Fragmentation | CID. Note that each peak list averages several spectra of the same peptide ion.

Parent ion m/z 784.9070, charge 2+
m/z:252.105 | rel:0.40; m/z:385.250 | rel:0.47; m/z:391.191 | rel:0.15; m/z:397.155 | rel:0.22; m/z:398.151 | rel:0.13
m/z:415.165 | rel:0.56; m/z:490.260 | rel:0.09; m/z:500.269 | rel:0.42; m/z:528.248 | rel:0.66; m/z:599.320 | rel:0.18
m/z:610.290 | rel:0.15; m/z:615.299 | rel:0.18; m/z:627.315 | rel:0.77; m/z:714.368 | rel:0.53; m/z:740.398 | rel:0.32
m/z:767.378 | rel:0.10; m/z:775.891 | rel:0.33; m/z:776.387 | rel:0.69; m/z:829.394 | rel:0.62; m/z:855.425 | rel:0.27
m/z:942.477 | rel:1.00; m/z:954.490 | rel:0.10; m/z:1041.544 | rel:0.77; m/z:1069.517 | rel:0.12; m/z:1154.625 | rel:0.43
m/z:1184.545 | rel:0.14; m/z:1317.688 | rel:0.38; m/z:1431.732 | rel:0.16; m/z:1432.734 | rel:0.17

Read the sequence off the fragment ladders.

A neutral mass of 1567.799 Da follows from the precursor at m/z 784.9070 with charge 2+.

y ladder as read from the C-terminus, with water plus a proton (19.018) as the base:
y(n) 385.250: +366.232 = an unread stretch
y(n) 615.299: +230.049 = tentatively D + D
y(n) 714.368: +99.069 = V
y(n) 829.394: +115.026 = D
y(n) 942.477: +113.083 = L/I
y(n) 1041.544: +99.067 = V
y(n) 1154.625: +113.081 = L/I
y(n) 1317.688: +163.063 = Y
y(n) 1431.732: +114.044 = N
Delta (MH+ - last y): 137.07 = H

Beginning at a proton (1.007), read the b ions from the N-terminus:
b2 252.105: +251.098 = maybe H + N; order not shown
b3 415.165: +163.060 = Y
b4 528.248: +113.083 = L/I
b5 627.315: +99.067 = V
b6 740.398: +113.083 = L/I
b7 855.425: +115.027 = D
b8 954.490: +99.065 = V
b9 1069.517: +115.027 = D
b10 1184.545: +115.028 = D
From the last b ion up to MH+ less water: 366.25 = an unread stretch

Together the steps give HNYLVLDVDD<gap 366.232>, with each open stretch written as its mass. Mass does not tell L from I, so L stands for either.

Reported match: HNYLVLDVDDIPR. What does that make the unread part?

366.232 Da is IPR, whose residues add up to 366.238.
Total: 1567.799 Da calculated, 1567.799 Da from the precursor.

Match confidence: 0.99
Peak assignments: 385.25 -> y3, 615.30 -> y5, 714.37 -> y6, 829.39 -> y7, 942.48 -> y8, 1041.54 -> y9, 1154.63 -> y10, 1317.69 -> y11, 1431.73 -> y12, 252.11 -> b2, 415.17 -> b3, 528.25 -> b4, 627.32 -> b5, 740.40 -> b6, 855.43 -> b7, 954.49 -> b8, 1069.52 -> b9, 1184.55 -> b10, 397.16 -> b3-H2O, 610.29 -> b5-NH3, 599.32 -> a5, 775.89 -> precursor-H2O 2+, 776.39 -> precursor-NH3 2+, 391.19 -> int NYL, 490.26 -> int NYLV, 398.15 -> b3-H2O iso1, 1432.73 -> y12 iso1